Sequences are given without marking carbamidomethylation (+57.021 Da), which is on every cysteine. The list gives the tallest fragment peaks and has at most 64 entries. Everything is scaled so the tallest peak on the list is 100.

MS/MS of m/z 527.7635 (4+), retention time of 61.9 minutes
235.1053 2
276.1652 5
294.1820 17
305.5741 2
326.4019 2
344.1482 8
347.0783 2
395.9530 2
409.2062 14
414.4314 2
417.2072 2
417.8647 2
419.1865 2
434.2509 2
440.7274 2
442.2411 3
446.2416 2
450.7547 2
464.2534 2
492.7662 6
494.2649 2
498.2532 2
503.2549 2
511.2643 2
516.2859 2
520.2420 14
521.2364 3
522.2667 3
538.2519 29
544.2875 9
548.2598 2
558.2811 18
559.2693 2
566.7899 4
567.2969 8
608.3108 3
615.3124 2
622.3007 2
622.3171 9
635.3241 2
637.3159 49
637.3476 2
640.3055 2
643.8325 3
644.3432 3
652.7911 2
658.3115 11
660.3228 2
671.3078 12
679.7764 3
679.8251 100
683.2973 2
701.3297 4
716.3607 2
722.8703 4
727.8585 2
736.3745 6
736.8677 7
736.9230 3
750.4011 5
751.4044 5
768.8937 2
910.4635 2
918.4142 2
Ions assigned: 294.1820 = y2, 409.2062 = y3, 538.2519 = y4, 637.3159 = y5, 750.4011 = y6, 442.2411 = b4, 658.3115 = b6, 464.2534 = b8²⁺, 492.7662 = b9²⁺, 558.2811 = b10²⁺, 622.3171 = b11²⁺, 679.8251 = b12²⁺, 736.3745 = b13²⁺, 567.2969 = b15³⁺, 520.2420 = y4-H2O, 660.3228 = y11-H2O²⁺, 511.2643 = b5-H2O, 640.3055 = b6-H2O, 910.4635 = b8-NH3, 671.3078 = b12-NH3²⁺, 727.8585 = b13-NH3²⁺
Interpretation: GRLDSELRGMQDLVEDFK, high
Formula: C89H146N26O31S
Error: -5.6 ppm
Intensity explained: 73%
Cleavages seen: 11 of 17
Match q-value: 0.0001
Organism: Homo sapiens
Residues the ladder does not order: G1-D4, S5-E6, L7-R8, F17-K18

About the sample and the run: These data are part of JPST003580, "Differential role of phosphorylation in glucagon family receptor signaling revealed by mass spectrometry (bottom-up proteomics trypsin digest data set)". The sample under study is from Homo sapiens. Digestion enzyme: trypsin.